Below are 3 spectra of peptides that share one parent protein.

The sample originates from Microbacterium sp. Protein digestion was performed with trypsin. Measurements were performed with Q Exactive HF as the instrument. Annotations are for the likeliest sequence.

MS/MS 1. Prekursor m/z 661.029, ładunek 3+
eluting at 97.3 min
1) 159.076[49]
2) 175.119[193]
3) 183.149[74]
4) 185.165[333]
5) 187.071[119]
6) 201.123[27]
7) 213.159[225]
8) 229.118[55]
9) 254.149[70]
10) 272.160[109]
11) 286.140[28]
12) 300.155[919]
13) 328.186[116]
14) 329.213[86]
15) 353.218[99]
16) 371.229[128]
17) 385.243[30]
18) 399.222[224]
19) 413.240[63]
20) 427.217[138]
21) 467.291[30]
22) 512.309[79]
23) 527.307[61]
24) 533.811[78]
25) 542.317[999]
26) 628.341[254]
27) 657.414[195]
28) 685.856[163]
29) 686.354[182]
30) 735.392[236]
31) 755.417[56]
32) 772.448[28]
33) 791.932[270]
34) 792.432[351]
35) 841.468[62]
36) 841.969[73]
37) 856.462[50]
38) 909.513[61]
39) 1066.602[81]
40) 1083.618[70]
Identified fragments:
  175.119 y1
  657.414 y6
  329.213 y6^2
  772.448 y7
  1083.618 y10
  542.317 y10^2
  628.341 y12^2
  685.856 y13^2
  735.392 y14^2
  791.932 y15^2
  841.468 y16^2
  187.071 b2
  300.155 b3
  399.222 b4
  512.309 b5
  527.307 y5-17
  755.417 y7-17
  856.462 y8-17
  1066.602 y10-17
  533.811 y10-17^2
  159.076 a2
  272.160 a3
  371.229 a4
  185.165 internal LV-28
  201.123 internal DL-28
  213.159 internal LV
  229.118 internal DL
  328.186 internal DLV
  427.217 internal DPLT
  686.354 y13^2 13C
  792.432 y15^2 13C
  841.969 y16^2 13C
Best match: ADLVLVDGDPLTDIAAARR, very strong

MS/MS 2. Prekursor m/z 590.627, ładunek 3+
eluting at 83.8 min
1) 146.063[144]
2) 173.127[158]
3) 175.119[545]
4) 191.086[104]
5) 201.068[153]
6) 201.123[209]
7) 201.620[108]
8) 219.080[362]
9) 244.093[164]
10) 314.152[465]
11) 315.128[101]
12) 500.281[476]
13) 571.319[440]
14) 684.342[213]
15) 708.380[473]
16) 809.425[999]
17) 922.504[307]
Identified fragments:
  175.119 y1
  500.281 y4
  571.319 y5
  708.380 y6
  809.425 y7
  922.504 y8
  684.342 y13^2
  219.080 b2
  201.068 b2-18
  314.152 b3-18
  191.086 a2
  173.127 internal SL-28
  201.123 internal SL
  244.093 internal GAD
  315.128 internal AGAD
Best match: MSLAAGADMITHAPLDR, very strong

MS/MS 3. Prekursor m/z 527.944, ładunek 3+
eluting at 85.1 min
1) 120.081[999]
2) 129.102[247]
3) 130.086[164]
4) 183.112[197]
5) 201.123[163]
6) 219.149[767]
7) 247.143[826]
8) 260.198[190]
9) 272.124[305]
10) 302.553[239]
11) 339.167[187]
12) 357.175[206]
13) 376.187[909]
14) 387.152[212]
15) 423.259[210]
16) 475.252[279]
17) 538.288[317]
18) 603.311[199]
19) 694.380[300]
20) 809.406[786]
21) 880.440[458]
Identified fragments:
  260.198 y2
  423.259 y3
  538.288 y4
  694.380 y6
  809.406 y7
  880.440 y8
  247.143 b2
  376.187 b3
  475.252 b4
  603.311 b5
  129.102 y1-18
  130.086 y1-17
  219.149 a2
  272.124 internal DGV
  339.167 internal EVQ-18
  357.175 internal EVQ
  387.152 internal DGVD
  120.081 Imm-F
Best match: FVEVQVADGVDYIK, very strong

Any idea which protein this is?
Amidohydrolase (DC432_14890, A0A2T7VZK8, Microbacterium testaceum).

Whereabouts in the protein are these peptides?
FVEVQVADGVDYIK (147-160), MSLAAGADMITHAPLDR (199-215), ADLVLVDGDPLTDIAAARR (359-377).

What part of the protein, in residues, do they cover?
They account for 50 of the protein's 388 residues (13%).